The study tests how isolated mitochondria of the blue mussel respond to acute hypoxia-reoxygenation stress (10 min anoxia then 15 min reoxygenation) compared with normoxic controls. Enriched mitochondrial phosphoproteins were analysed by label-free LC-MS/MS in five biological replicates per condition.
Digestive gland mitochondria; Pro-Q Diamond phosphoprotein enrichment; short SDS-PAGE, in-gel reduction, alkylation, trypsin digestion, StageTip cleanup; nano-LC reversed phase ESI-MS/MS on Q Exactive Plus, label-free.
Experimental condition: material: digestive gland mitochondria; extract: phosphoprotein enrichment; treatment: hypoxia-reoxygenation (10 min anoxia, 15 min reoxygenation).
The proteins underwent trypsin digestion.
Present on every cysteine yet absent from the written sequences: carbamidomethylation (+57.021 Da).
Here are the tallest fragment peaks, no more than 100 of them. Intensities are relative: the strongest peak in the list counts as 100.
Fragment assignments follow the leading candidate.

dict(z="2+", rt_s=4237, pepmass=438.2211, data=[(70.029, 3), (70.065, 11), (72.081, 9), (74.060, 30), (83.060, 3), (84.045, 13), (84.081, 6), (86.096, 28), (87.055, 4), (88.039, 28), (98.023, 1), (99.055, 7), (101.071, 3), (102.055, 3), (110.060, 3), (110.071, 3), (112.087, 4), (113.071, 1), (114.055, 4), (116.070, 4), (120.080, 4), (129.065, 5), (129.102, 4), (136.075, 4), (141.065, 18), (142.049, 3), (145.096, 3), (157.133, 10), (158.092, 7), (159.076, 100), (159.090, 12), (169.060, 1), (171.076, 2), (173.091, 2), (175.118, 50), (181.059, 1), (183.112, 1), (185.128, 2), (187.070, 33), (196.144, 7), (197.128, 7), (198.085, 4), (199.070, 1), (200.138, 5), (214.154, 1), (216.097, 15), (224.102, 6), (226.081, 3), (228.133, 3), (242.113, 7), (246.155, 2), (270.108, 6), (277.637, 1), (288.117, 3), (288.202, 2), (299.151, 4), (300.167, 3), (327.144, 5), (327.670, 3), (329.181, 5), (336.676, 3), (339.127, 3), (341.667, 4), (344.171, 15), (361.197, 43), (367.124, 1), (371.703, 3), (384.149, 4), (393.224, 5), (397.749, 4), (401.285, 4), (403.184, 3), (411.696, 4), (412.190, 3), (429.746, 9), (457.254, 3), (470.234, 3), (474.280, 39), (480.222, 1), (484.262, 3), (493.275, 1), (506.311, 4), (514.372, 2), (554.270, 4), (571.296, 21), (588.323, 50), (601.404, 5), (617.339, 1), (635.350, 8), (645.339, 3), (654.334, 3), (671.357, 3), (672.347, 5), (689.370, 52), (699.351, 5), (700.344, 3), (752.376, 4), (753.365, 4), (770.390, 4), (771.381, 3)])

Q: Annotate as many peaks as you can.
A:
  175.118 y1
  361.197 y2
  474.280 y3
  588.323 y4
  689.370 y5
  187.070 b2
  288.117 b3
  158.092 y1-NH3
  344.171 y2-NH3
  457.254 y3-NH3
  571.296 y4-NH3
  671.357 y5-H2O
  672.347 y5-NH3
  336.676 y5-NH3^2+
  371.703 y6-H2O^2+
  169.060 b2-H2O
  270.108 b3-H2O
  384.149 b4-H2O
  88.039 a1
  159.076 a2
  145.096 internal AT-CO
  173.091 internal AT
  198.085 internal TN-H2O
  200.138 internal NL-CO
  216.097 internal TN
  228.133 internal NL
  300.167 internal LW
  329.181 internal TNL
  74.060 imm T
  86.096 imm L/I
  87.055 imm N
  112.087 imm R-NH3
  159.090 imm W

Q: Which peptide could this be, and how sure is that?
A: DATNLWR
Confidence in the match: 0.99

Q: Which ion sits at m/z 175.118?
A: The ion observed at m/z 175.118 is y1. It represents the last residue (R), charge 1+.

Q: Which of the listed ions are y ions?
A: y1, y2, y3, y4 and y5.

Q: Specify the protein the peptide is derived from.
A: Protein disulfide-isomerase (MEDL_18638, A0A8S3RB33), residues 402 to 408.

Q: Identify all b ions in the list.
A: b2 and b3.